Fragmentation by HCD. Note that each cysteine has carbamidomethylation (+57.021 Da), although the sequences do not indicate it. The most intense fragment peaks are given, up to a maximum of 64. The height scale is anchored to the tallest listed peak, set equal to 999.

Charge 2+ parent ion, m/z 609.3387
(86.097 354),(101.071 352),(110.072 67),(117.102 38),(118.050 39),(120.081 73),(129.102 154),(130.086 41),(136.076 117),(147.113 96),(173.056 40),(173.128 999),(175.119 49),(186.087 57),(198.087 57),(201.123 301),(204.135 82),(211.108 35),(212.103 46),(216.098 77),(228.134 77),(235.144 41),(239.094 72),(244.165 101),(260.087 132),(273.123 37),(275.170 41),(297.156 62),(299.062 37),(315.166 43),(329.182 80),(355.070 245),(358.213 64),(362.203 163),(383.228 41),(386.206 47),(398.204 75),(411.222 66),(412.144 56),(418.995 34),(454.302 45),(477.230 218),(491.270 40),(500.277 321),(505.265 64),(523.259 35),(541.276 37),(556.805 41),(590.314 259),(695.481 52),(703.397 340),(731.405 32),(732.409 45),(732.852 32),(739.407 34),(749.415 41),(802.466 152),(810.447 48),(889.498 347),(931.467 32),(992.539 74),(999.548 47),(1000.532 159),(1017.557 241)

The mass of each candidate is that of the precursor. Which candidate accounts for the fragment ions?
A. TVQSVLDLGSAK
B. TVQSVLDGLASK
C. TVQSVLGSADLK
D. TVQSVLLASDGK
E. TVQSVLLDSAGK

TVQSVLLDSAGK, candidate E.

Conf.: 0.99
Annotated peaks: y1 147.113, y2 204.135, y3 275.170, y4 362.203, y5 477.230, y6 590.314, y7 703.397, y8 802.466, y9 889.498, y10 1017.557, b2 201.123, b3 329.182, y1-H2O 129.102, y1-NH3 130.086, y10-H2O 999.548, y10-NH3 1000.532, y10-H2O(2+) 500.277, b4-H2O 398.204, a2 173.128, int(QS-H2O) 198.087, int(QS) 216.098, int(VQ) 228.134, int(VQS-H2O) 297.156, int(VQS) 315.166, immonium L/I 86.097, immonium Q 101.071